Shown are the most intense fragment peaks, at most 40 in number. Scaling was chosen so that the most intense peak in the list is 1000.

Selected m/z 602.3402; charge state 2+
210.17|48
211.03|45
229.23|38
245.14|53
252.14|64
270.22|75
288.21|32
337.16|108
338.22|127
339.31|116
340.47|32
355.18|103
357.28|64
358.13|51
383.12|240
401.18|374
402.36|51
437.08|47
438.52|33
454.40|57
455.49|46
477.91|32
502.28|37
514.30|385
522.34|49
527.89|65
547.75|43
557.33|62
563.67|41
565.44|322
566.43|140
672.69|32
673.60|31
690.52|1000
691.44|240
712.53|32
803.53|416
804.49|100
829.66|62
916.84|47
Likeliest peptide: [Acetyl]-ASSLLPAFTVR
Confidence in the match: very high, 99%
Other contenders: none
Modifications: acetylation on the N-terminus
Precursor error: -0.1 ppm
Share of listed intensity explained: 60%
Cleavages seen: 4 of 10
Precursor neutral mass: 1202.666 Da
Order taken from the database: A1-S3, P6-A7, F8-R11
Annotated peaks: 270.22 is b3-H2O | 288.21 is b3 | 357.28 is y3-H2O | 383.12 is b4-H2O | 401.18 is b4 | 514.30 is b5 | 522.34 is y4 | 690.52 is y6 | 691.44 is y6 iso1 | 803.53 is y7 | 804.49 is y7 iso1

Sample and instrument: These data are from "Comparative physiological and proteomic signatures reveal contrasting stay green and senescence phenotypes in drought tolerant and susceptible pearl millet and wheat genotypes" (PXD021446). The study covers Triticum aestivum and [Pennisetum] glaucum subsp. monodii. Experimental condition: extract: total protein, SDS-PAGE pre-fractionated, in-gel tryptic digest. Proteolysis was carried out with trypsin. The measurements used LTQ Orbitrap Elite as the mass spectrometer and CID for fragmentation. Low-resolution MS/MS; allow 0.5 m/z on fragment masses.